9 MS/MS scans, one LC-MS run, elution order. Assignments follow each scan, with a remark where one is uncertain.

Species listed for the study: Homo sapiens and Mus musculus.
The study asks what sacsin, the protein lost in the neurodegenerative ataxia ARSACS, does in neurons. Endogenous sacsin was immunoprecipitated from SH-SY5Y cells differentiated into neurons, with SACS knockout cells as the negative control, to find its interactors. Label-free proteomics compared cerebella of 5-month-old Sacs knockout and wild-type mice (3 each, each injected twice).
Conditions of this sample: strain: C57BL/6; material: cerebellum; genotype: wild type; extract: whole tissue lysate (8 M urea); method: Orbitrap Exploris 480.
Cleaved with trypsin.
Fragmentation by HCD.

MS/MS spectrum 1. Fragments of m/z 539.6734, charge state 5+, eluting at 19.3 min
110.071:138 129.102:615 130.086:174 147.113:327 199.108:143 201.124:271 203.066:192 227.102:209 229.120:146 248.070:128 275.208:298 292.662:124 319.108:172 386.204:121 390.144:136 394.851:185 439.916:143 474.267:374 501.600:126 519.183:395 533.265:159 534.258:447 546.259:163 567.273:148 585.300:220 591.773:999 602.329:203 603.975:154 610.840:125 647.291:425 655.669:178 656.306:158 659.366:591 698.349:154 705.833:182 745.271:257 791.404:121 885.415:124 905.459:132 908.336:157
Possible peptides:
- SDAEGKPARQGKLEVEGGPGEQAQQK (confidence 0.60)
Explained peaks: 129.10 is y1-H2O | 130.09 is y1-NH3 | 147.11 is y1 | 203.07 is b2 | 386.20 is y3-NH3 | 474.27 is y4 | 585.30 is y5-NH3 | 602.33 is y5 | 603.98 is b18+++ | 698.35 is b21+++ | 905.46 is b18++

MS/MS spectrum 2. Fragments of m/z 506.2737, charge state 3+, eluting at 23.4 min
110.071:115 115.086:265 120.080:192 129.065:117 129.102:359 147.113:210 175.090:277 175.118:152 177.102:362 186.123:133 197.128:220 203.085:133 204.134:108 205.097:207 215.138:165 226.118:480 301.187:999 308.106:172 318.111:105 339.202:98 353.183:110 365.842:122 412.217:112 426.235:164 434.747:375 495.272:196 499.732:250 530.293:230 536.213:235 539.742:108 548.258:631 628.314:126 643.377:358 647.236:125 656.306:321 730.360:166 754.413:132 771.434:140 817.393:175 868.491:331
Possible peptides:
- LREELREVESTR (confidence 0.60)
Explained peaks: 175.12 is y1 | 495.27 is y8++
Probably mixed in: MADSGGQPQLTQPGK/3 at m/z 505.58, with 147.11 is y1 | 203.09 is b2 | 204.13 is y2 | 301.19 is y3 | 318.11 is b3 | 530.29 is y5 | 643.38 is y6 | 771.43 is y7 | 868.49 is y8

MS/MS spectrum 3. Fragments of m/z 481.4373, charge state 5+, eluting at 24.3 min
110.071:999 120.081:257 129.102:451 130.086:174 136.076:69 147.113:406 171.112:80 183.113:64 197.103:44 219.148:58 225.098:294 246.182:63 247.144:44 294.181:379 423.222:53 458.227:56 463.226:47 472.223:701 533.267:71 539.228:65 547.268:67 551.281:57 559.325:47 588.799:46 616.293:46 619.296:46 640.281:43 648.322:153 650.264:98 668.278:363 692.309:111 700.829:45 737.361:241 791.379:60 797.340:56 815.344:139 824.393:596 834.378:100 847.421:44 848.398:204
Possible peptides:
- RMTSHPVHQYYLTGAQDGSVR (confidence 0.60)
Explained peaks: 110.07 is H immonium | 136.08 is Y immonium | 458.23 is b4-H2O | 533.27 is y5 | 619.30 is b10++ | 692.31 is b11-NH3++ | 700.83 is b11++ | 847.42 is y15++

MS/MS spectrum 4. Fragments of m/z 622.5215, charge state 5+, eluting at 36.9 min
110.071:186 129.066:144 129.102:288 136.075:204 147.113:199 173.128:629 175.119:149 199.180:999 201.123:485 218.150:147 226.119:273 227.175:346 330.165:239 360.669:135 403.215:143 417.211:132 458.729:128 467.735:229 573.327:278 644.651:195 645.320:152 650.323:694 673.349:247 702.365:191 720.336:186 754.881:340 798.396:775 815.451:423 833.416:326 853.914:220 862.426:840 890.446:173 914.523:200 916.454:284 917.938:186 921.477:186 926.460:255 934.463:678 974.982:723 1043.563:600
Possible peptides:
- ILPSYRDTITPQQSYVNMERHPAHVR (confidence 0.90)
Explained peaks: 110.07 is H immonium | 136.08 is Y immonium | 175.12 is y1 | 199.18 is a2 | 226.12 is internal PQ | 227.18 is b2 | 650.32 is y16+++ | 673.35 is y11++ | 720.34 is internal PSYRDT | 754.88 is y12++ | 798.40 is y13++ | 853.91 is y14-NH3++ | 862.43 is y14++ | 917.94 is y15-NH3++ | 926.46 is y15++ | 974.98 is y16++
Probably mixed in: TVEVLEPEVTK/2 at m/z 622.34, with 147.11 is y1 | 201.12 is b2 | 330.17 is b3 | 573.33 is y5 | 702.37 is y6 | 815.45 is y7 | 914.52 is y8 | 1043.56 is y9

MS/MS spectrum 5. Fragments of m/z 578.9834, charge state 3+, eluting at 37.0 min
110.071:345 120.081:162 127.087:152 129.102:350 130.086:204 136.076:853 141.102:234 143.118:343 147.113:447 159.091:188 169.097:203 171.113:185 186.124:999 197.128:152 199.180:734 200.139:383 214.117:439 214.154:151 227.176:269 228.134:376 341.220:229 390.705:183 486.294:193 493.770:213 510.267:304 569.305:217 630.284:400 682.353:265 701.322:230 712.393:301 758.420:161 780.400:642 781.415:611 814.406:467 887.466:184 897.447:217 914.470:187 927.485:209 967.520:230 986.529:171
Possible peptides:
- IIEINGQSVVATPHEK (confidence 0.90)
Explained peaks: 110.07 is H immonium | 129.10 is y1-H2O | 130.09 is y1-NH3 | 147.11 is y1 | 199.18 is a2 | 227.18 is b2 | 510.27 is y4 | 682.35 is y6 | 781.42 is y7 | 967.52 is y9
Probably mixed in: NLILAPGEDGR/2 at m/z 577.81, with 228.13 is b2 | 341.22 is b3 | 630.28 is y6 | 701.32 is y7 | 814.41 is y8 | 927.49 is y9

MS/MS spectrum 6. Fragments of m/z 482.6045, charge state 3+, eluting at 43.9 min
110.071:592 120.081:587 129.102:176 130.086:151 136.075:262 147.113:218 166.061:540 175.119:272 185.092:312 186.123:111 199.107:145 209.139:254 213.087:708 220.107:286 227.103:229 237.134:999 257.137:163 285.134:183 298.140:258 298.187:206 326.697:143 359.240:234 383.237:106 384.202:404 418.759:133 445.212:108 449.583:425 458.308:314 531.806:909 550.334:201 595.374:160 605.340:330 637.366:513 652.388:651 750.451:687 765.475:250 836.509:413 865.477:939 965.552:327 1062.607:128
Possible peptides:
- VHFPEALGHVALR (confidence 0.99)
Explained peaks: 110.07 is H immonium | 120.08 is F immonium | 175.12 is y1 | 199.11 is internal PE-CO | 209.14 is a2 | 227.10 is internal PE | 237.13 is b2 | 257.14 is internal HF-CO | 285.13 is internal HF | 298.14 is internal PEA | 298.19 is y5++ | 326.70 is y6++ | 359.24 is y3 | 383.24 is y7++ | 384.20 is b3 | 418.76 is y8++ | 449.58 is y12+++ | 458.31 is y4 | 531.81 is y10++ | 605.34 is y11++ | 652.39 is y6 | 765.48 is y7 | 836.51 is y8 | 965.55 is y9 | 1062.61 is y10

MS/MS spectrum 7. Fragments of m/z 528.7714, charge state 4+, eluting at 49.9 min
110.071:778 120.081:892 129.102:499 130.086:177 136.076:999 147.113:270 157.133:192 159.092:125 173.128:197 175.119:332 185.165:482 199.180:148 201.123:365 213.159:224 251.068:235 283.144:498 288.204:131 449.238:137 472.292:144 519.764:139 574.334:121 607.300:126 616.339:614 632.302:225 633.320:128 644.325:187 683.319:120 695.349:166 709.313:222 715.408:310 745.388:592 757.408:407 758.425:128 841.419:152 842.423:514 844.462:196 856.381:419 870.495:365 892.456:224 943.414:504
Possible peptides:
- EVHLILYHWTHSFSSQK (confidence 0.60)
Explained peaks: 110.07 is H immonium | 120.08 is F immonium | 129.10 is y1-H2O | 130.09 is y1-NH3 | 136.08 is Y immonium | 147.11 is y1 | 159.09 is W immonium | 201.12 is a2 | 449.24 is y4 | 574.33 is b5-H2O

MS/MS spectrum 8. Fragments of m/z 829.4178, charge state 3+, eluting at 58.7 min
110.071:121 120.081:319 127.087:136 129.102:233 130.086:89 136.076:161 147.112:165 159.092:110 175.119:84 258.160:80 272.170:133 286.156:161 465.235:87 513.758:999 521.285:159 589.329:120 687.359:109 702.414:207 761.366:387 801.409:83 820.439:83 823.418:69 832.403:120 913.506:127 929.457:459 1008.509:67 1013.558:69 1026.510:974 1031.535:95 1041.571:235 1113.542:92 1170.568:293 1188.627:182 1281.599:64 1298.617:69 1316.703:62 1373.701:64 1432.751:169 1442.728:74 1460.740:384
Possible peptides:
- VWFRIPNQFQGSPPAPSDESVK (confidence 0.99)
Explained peaks: 120.08 is F immonium | 129.10 is y1-H2O | 130.09 is y1-NH3 | 147.11 is y1 | 159.09 is W immonium | 258.16 is a2 | 286.16 is b2 | 465.24 is y9++ | 513.76 is y10++ | 521.29 is b8++ | 589.33 is b4 | 687.36 is b11++ | 702.41 is b5 | 761.37 is y7 | 823.42 is p-H2O+++ | 832.40 is y8 | 913.51 is b7 | 929.46 is y9 | 1008.51 is y10-H2O | 1026.51 is y10 | 1041.57 is b8 | 1113.54 is y11 | 1170.57 is y12 | 1188.63 is b9 | 1281.60 is y13-NH3 | 1298.62 is y13 | 1316.70 is b10 | 1373.70 is b11 | 1432.75 is a12 | 1442.73 is b12-H2O | 1460.74 is b12

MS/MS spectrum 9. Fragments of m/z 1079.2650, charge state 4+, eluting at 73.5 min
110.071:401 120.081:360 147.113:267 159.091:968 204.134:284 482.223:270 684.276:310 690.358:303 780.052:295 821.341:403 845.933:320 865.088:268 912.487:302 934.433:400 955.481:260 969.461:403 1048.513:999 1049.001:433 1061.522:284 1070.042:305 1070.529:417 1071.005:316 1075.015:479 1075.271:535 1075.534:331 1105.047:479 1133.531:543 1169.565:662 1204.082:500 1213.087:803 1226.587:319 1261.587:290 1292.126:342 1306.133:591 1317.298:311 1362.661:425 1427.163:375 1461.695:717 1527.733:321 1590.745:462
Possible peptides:
- ARSLFDANRAELFAQSC[Carbamidomethyl]SALESWLESLQAQLHSDDYGK (confidence 0.90)
Explained peaks: 110.07 is H immonium | 120.08 is F immonium | 147.11 is y1 | 159.09 is W immonium | 204.13 is y2 | 482.22 is y4 | 684.28 is y6 | 690.36 is b6 | 780.05 is b21+++ | 821.34 is y7 | 845.93 is b15++ | 934.43 is y8 | 969.46 is b17++ | 1048.51 is b19++ | 1075.02 is p-NH3++++ | 1075.27 is p-NH3++++ iso1 | 1105.05 is b20++ | 1133.53 is y10 | 1169.57 is b21++ | 1204.08 is b22-H2O++ | 1213.09 is b22++ | 1261.59 is y11 | 1306.13 is b23++ | 1362.66 is b24++ | 1427.16 is b25++ | 1461.70 is y13 | 1590.75 is y14